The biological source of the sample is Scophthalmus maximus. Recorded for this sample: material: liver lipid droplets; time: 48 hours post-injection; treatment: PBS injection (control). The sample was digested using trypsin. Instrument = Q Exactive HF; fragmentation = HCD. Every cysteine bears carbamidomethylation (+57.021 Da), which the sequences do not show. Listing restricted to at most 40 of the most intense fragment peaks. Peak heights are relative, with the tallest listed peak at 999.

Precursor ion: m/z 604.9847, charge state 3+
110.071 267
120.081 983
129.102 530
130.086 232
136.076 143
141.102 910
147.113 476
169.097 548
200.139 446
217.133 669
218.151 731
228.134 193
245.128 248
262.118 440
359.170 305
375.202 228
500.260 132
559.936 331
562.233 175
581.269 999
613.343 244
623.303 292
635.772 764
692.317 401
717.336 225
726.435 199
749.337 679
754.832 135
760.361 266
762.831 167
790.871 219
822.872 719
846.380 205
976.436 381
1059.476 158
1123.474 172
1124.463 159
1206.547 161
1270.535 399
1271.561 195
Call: VKDSDDSVIQLLNPNR
Posterior probability: 0.90
PTMs: none
Chemical formula: C76H129N23O28
Theoretical neutral mass: 1811.9377 Da
Precursor error: -3.0 ppm
Explained intensity: 5%
Cleavages seen: 4 of 15
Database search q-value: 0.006
From protein: Cell adhesion molecule 1 (cadm1a, A0A8D3DSY2)
Species: Scophthalmus maximus
Observed mass: 1811.932 Da
Order not fixed by the main ion series: V1-V8, I9-Q10, N13-R16
Fragment annotation:
m/z 500.260: y4
m/z 613.343: y5
m/z 726.435: y6
m/z 846.380: b8
Looks chimeric with: APFNIFM(ox)SEHFEEAK/3 at m/z 604.95, with y1 147.113, b2 169.097, y2 218.151, y5 623.303, y6 760.361, y8 976.436, y9 1123.474, y10 1270.535